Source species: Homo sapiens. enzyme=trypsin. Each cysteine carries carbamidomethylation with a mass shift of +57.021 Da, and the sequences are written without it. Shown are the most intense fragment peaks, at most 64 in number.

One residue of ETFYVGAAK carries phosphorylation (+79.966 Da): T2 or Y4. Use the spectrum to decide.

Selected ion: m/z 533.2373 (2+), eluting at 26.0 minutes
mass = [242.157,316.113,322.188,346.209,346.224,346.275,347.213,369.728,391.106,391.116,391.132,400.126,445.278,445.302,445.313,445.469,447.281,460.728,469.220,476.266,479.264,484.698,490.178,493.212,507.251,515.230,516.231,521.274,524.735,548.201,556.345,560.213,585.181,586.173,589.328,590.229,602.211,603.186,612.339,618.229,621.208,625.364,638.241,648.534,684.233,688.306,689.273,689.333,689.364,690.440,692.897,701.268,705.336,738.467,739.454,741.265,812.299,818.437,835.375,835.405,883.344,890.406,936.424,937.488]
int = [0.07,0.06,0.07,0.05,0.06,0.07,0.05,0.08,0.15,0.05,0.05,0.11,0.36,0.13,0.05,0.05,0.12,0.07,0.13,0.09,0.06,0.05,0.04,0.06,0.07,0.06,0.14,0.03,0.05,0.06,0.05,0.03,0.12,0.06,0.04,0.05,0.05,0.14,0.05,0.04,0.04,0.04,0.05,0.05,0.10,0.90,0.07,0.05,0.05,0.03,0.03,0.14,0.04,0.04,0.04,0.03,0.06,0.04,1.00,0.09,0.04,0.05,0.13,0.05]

The position is Y4, as in ETFY[Phospho]VGAAK. It is Y4, and not T2, that fits y6 at 688.306 and y7 at 835.375.

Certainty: 0.99
Identified fragments:
* 346.209 = y4
* 391.106 = internal FY[Phospho]
* 400.126 = internal Y[Phospho]VG
* 445.278 = y5
* 490.178 = internal FY[Phospho]V
* 603.186 = b4-18
* 688.306 = y6
* 835.375 = y7
* 936.424 = y8